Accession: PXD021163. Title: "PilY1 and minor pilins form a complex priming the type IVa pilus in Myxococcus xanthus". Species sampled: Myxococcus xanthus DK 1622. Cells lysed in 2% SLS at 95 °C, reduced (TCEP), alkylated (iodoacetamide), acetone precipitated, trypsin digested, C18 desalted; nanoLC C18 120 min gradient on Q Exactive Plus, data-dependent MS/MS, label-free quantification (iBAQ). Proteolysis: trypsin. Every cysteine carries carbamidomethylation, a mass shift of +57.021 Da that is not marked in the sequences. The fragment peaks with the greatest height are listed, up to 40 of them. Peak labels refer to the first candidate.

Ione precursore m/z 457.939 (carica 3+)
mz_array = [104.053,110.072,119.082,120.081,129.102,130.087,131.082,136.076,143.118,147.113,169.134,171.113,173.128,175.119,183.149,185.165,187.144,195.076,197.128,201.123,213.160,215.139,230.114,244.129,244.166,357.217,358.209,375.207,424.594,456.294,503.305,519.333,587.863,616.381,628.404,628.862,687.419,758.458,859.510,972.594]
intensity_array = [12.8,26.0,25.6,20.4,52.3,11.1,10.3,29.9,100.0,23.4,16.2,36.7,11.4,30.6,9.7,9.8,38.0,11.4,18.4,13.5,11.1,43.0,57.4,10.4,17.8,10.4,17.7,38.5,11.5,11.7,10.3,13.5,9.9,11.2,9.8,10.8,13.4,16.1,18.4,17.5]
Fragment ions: 147.11 -> y1 | 375.21 -> y3 | 503.31 -> y4 | 616.38 -> y5 | 687.42 -> y6 | 758.46 -> y7 | 859.51 -> y8 | 972.59 -> y9 | 171.11 -> b2 | 129.10 -> y1-H2O | 130.09 -> y1-NH3 | 143.12 -> a2 | 244.17 -> a3 | 244.13 -> int TAA | 104.05 -> immonium M
Sequences that fit: {"AVTQLTAALKPMK": "99%"}
Modifications: none | Theoretical neutral mass: 1370.7956 Da | Bond coverage: 9 of 12